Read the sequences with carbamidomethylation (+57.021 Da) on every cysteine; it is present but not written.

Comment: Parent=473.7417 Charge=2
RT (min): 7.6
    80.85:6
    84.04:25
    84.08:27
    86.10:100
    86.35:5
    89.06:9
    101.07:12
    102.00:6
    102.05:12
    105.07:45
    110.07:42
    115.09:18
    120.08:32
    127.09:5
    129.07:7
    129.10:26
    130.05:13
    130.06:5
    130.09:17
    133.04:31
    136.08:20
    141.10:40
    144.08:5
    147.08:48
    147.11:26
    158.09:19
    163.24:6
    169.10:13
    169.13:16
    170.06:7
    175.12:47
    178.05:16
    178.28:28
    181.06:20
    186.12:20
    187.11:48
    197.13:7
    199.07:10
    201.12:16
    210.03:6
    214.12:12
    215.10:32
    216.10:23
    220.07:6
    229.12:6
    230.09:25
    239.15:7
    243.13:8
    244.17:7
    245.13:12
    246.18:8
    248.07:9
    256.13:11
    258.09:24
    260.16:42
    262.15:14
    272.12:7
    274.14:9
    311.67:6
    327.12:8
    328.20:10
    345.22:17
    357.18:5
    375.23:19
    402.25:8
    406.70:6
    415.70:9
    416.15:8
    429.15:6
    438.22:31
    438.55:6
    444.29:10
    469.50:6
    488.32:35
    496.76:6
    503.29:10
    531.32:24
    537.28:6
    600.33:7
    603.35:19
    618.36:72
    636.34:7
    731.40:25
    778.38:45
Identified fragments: {"86.10": "L/I immonium", "133.04": "C(cam) immonium", "141.10": "a2", "158.09": "y1-NH3", "169.10": "b2", "175.12": "y1", "256.13": "internal SSV-H2O", "274.14": "internal SSV", "328.20": "y3-NH3", "345.22": "y3", "416.15": "b4", "438.22": "y8++", "444.29": "y4", "531.32": "y5", "618.36": "y6", "778.38": "y7"}
Top candidate: APCSSVLGR
Estimated probability: 99%
Modified residues: only the fixed ones | Precursor mass error: -1.4 ppm | Share of listed intensity explained: 32% | Bond coverage: 7 of 8 | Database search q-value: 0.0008 | Source protein: Latent-transforming growth factor beta-binding protein 2 (LTBP2, Q14767) | Species: Homo sapiens | Observed mass: 945.469 Da | Termini: one end was not made by the enzyme | Order not shown by the fragments: L7-G8

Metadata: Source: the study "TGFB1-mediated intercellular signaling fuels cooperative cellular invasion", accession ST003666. The origin of the sample is Homo sapiens. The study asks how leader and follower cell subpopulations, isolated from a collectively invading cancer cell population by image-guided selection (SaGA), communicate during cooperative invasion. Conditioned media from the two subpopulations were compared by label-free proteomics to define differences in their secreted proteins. Enzyme used for proteolysis: trypsin. MS instrument: Thermo Orbitrap Fusion Lumos Tribrid | fragmentation: HCD.